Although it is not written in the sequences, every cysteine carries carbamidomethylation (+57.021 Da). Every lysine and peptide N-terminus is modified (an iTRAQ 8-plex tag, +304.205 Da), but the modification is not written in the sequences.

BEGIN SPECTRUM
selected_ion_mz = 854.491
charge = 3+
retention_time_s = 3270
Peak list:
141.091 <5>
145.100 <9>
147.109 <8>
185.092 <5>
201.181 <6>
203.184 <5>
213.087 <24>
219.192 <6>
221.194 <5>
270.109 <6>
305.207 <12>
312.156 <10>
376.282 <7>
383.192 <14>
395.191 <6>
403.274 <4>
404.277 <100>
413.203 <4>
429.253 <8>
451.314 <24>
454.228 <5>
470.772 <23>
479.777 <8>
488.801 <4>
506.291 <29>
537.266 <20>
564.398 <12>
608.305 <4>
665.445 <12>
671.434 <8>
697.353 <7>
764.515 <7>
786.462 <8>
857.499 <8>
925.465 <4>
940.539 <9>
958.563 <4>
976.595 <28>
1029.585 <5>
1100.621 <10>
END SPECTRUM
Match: VPGIDATAALDTGVPDVTLK
Confidence in the match: secure, 99%
PTMs: only the fixed ones; Chemical formula: C100[13C]14H193N27[15N]2O36; Explained intensity: 63%; Backbone bonds with an ion: 11 of 19; From protein: AHNAK nucleoprotein (AHNAK, A0A452EQJ4); Observed mass: 2560.451 Da
Peak labels: int PD-CO at 185.092, int PD at 213.087, int VPD at 312.156, a1 at 376.282, int PGID at 383.192, b1 at 404.277, int PDVT at 413.203, y1 at 451.314, int PGIDA at 454.228, y6(2+) at 488.801, y2 at 564.398, y3 at 665.445, b4 at 671.434, y4 at 764.515, b5 at 786.462, b6 at 857.499, b7-H2O at 940.539, y6 at 976.595, b8 at 1029.585, b9 at 1100.621

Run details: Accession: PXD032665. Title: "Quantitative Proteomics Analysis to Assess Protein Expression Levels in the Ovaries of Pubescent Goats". Species of origin: Capra hircus. Sample details: strain: Anhui white goat; material: ovary; itraq mix: prepubertal and pubertal ovaries. Proteolytic enzyme: trypsin. MS used: Q Exactive HF.